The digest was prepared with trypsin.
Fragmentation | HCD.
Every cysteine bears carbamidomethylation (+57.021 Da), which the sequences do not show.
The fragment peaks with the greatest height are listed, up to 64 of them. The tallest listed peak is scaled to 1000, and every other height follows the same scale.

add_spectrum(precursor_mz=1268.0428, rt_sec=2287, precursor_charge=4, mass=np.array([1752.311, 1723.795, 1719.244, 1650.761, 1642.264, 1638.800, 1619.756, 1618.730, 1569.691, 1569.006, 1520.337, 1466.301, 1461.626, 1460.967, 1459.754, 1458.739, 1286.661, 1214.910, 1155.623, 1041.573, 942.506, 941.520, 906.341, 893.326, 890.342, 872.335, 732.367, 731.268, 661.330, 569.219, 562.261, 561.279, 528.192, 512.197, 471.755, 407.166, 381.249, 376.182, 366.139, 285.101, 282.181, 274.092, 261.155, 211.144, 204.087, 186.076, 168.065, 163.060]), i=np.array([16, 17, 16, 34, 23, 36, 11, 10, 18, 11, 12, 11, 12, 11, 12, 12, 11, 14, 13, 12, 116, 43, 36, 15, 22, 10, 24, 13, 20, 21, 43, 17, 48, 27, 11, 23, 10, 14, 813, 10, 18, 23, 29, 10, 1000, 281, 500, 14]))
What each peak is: no assignments
Candidate: unassigned